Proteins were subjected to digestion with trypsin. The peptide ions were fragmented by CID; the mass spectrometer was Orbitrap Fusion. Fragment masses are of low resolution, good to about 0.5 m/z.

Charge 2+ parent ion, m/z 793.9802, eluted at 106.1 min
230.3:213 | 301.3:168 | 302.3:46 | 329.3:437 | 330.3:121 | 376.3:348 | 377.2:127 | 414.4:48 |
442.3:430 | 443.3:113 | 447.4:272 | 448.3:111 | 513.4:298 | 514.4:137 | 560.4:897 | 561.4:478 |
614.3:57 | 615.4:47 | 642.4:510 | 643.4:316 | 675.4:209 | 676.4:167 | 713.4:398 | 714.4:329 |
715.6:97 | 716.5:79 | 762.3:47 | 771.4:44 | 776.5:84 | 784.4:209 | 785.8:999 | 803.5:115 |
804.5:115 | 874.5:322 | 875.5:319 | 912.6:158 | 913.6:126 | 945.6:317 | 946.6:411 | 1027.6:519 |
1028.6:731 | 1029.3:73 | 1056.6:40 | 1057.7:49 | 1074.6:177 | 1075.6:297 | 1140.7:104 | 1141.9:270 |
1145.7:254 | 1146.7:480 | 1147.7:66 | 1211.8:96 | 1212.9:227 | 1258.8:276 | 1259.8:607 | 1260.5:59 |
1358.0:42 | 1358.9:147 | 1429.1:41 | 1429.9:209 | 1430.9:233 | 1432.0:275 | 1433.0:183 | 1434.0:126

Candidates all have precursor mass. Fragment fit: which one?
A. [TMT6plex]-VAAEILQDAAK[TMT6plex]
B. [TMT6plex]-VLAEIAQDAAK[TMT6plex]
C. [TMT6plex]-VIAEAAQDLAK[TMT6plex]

C, which is [TMT6plex]-VIAEAAQDLAK[TMT6plex].

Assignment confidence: high, 99%
Annotated peaks:
a1+: 301.3
b1+: 329.3
y1+: 376.3
y1+ M+1: 377.2
a2+: 414.4
b2+: 442.3
b2+ M+1: 443.3
y2+: 447.4
y2+ M+1: 448.3
b3+: 513.4
b3+ M+1: 514.4
y3+: 560.4
b4+: 642.4
y4+: 675.4
b5+: 713.4
b6+: 784.4
p-NH3++: 785.8
y5+: 803.5
y6+: 874.5
b7+: 912.6
y7+: 945.6
b8+: 1027.6
y8-H2O+: 1056.6
y8-NH3+: 1057.7
y8+: 1074.6
b9+: 1140.7
y9+: 1145.7
b10+: 1211.8
y10+: 1258.8